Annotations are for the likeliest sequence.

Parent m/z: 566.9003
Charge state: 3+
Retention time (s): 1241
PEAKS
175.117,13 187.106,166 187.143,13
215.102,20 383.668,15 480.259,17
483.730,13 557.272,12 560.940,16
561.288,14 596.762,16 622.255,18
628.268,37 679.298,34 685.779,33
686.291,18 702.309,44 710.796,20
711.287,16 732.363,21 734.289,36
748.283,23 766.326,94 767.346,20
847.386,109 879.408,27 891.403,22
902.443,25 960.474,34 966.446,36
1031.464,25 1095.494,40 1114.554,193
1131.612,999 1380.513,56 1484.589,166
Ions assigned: 175.117 = y1 +R, 679.298 = y5, 766.326 = y6 +S, 383.668 = y6^2+, 879.408 = y7 +I, 966.446 = y8 +S, 483.730 = y8^2+, 1095.494 = y9 +E, 628.268 = y10^2+ +C[+57.0215], 685.779 = y11^2+ +D, 1484.589 = y12 +N, 215.102 = b2 +DV, 902.443 = y8-64, 734.289 = y12-17^2+, 187.106 = a2
Candidates:
* DVNDC[+57.0215]ESISGHM[+15.9949]YR (99%)
PTMs: carbamidomethylation on C5 and oxidation on M12; Molecular formula: C67H103N21O27S2; Calculated monoisotopic mass: 1697.6774 Da; Bonds covered: 9 of 13; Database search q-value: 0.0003; Order taken from the database: D1-V2, G10-Y13

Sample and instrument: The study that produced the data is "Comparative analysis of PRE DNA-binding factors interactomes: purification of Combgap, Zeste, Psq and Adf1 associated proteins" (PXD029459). The sample under study is from Drosophila melanogaster. S2 nuclear extract immunoprecipitated with antibody-coupled protein A Sepharose, SDS elution, TCA precipitation, SDC reduction/alkylation, trypsin digestion, SDB-RPS StageTip cleanup; nanoLC C18 reverse phase, Orbitrap Fusion Lumos, DDA with HCD. Sample details: strain: S2 cells; material: nuclear extract; extract: immunoprecipitation eluate. Enzymatic digestion was performed using trypsin. Spectrometer: Orbitrap Fusion Lumos.